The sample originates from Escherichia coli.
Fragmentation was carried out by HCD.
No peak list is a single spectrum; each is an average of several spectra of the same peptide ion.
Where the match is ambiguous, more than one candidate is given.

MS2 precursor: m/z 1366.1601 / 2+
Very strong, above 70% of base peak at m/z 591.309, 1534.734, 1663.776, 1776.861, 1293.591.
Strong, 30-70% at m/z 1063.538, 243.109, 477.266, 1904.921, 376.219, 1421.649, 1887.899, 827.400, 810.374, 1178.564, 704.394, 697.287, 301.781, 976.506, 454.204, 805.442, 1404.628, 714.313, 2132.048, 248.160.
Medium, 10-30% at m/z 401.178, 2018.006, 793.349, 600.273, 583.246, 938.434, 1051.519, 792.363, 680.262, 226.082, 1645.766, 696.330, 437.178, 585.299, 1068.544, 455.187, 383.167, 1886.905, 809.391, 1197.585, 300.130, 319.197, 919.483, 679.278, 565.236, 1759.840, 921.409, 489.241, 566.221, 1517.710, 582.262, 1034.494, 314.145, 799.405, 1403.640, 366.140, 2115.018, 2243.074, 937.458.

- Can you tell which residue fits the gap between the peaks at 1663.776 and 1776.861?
  The spacing of 113.085 matches leucine or isoleucine (L/I), whose residue mass is 113.084.

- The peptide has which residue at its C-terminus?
  The residue is lysine (K).

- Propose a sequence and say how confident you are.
  1) NQGTAQNIQLELQDDSGNTLNTGATK, 99%

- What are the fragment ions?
  y(2) 248.160
y(3) 319.197
y(4) 376.219
y(5) 477.266
y(6) 591.309
y(7) 704.394
y(8) 805.442
y(9) 919.483
y(10) 976.506
y(11) 1063.538
y(12) 1178.564
y(13) 1293.591
y(14) 1421.649
y(15) 1534.734
y(16) 1663.776
y(17) 1776.861
y(18) 1904.921
y(19) 2018.006
y(20) 2132.048
b(2) 243.109
b(3) 300.130
b(4) 401.178
b(6) 600.273
b(7) 714.313
b(8) 827.400
b(10) 1068.544
b(11) 1197.585
y(14)-H2O 1403.640
y(14)-NH3 1404.628
y(15)-NH3 1517.710
y(16)-H2O 1645.766
y(17)-NH3 1759.840
y(18)-H2O 1886.905
y(18)-NH3 1887.899
y(20)-NH3 2115.018
y(21)-NH3 2243.074
b(2)-NH3 226.082
b(4)-H2O 383.167
b(5)-H2O 454.204
b(5)-NH3 455.187
b(6)-H2O 582.262
b(6)-NH3 583.246
b(7)-NH3 697.287
b(8)-H2O 809.391
b(8)-NH3 810.374
b(9)-NH3 938.434
b(10)-NH3 1051.519
a(8) 799.405
int(AQN) 314.145